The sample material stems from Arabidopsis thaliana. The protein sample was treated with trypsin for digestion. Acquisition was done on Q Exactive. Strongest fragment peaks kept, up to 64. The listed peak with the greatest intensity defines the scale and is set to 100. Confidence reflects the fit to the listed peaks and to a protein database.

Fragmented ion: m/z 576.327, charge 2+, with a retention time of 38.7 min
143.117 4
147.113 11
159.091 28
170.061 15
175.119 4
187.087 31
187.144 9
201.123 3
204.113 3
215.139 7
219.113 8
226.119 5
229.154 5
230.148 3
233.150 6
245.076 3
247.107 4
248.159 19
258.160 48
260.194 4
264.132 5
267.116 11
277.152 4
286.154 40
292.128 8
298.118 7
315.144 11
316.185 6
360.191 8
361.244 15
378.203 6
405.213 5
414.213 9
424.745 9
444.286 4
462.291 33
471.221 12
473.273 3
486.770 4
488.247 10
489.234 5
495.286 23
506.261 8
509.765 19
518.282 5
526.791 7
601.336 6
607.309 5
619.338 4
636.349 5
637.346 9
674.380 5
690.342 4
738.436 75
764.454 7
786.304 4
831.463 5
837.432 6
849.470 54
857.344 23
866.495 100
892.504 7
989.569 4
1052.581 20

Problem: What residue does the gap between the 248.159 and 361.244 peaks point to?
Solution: The spacing comes out at 113.085. That corresponds to leucine or isoleucine (L/I), residue mass 113.084.

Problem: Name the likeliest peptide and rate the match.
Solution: VWQYITLTK [firm, 99%]

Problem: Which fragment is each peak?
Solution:
  866.495 y_7
  738.436 y_6
  849.470 y_7-NH3
  258.160 a_2
  286.154 b_2
  462.291 y_4
  159.091 imm W
  1052.581 y_8
  248.159 y_2
  361.244 y_3
  147.113 y_1
  315.144 internal WQ
  414.213 b_3
  187.144 internal IT-CO
  424.745 y_7-H2O^2
  292.128 internal QY
  360.191 internal YIT-H2O
  506.261 internal QYIT
  215.139 internal IT
  526.791 y_8^2
  378.203 internal YIT
  316.185 internal TLT
  405.213 internal QYI
  518.282 y_8-NH3^2
  264.132 internal QY-CO
  444.286 y_4-H2O
  277.152 internal YI
  230.148 y_2-H2O

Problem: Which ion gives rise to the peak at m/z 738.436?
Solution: What appears at m/z 738.436 is y_6, namely the last 6 residues (YITLTK), charge 1+.